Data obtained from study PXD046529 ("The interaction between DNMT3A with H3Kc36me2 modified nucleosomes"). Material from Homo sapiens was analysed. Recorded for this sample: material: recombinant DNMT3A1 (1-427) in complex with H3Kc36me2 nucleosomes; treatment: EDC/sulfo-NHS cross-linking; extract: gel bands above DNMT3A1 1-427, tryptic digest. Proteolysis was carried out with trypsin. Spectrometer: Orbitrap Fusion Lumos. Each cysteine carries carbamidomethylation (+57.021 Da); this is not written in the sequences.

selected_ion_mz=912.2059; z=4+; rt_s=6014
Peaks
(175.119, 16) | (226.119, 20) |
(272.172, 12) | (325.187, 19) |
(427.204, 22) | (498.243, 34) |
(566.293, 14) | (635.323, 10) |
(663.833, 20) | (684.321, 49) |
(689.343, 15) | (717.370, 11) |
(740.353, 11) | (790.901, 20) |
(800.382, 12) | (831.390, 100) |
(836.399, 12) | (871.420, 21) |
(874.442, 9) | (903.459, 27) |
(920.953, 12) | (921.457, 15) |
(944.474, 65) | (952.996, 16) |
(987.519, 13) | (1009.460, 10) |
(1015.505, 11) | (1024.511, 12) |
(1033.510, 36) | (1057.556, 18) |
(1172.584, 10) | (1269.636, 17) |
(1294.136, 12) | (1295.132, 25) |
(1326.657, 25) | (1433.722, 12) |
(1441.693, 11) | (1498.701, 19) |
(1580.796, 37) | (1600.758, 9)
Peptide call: VTVEHPDKLEEK(+27.99)FPQVAATGDGPDIIFWAHDR
Probability correct: 80%
Runners-up: VTVEHPDK(+27.99)LEEKFPQVAATGDGPDIIFWAHDR (prob. 5%)
Protein: Maltose/maltodextrin-binding periplasmic protein (malE, P0AEX9) | Observed mass: 3644.794 Da
Matched peaks (first sequence):
175.119 → y1
226.119 → int(PQ)
325.187 → int(PQV)
427.204 → y3
498.243 → y4
566.293 → b5
635.323 → y10++
663.833 → y11++
684.321 → y5
689.343 → y19+++
717.370 → b12++
790.901 → b13++
800.382 → y14++
831.390 → y6
871.420 → y16++
903.459 → b15++
920.953 → y17++
921.457 → y17++ 13C
944.474 → y7
952.996 → b16++
1024.511 → y19-H2O++
1033.510 → y19++
1057.556 → y8
1172.584 → y9
1269.636 → y10
1295.132 → b24++
1326.657 → y11
1433.722 → b12
1441.693 → y12
1498.701 → y13
1580.796 → b13